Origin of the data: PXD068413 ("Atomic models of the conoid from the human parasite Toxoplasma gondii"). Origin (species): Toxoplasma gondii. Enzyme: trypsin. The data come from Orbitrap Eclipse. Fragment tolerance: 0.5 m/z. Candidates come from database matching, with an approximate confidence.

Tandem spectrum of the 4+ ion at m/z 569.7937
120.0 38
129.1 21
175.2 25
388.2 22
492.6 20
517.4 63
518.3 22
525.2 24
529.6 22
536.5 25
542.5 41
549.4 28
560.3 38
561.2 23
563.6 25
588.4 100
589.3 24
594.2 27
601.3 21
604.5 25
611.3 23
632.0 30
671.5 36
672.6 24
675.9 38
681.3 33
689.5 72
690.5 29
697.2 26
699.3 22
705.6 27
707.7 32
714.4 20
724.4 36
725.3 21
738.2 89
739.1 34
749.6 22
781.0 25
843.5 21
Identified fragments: 175.2 -> y1 | 388.2 -> y3 | 517.4 -> y4 | 588.4 -> y5 | 689.5 -> y6 | 601.3 -> b5 | 714.4 -> b6 | 843.5 -> b7 | 738.2 -> b12++ | 492.6 -> b12+++ | 671.5 -> b11-H2O++ or y6-H2O | 518.3 -> y4 isotope | 589.3 -> y5 isotope | 690.5 -> y6 isotope
Potential peptides:
  VTRDELEM[+15.9949]KLQDLTAENVR [0.99]
Modified residues: oxidation on M8; Chemical formula: C94H162N28O35S; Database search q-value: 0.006; Protein: Uncharacterized protein (TGME49_239300, S8GG84); Species: Toxoplasma gondii; Measured neutral mass: 2275.146 Da; Residues the ladder does not order: V1-E5, M8-D12, N17-V18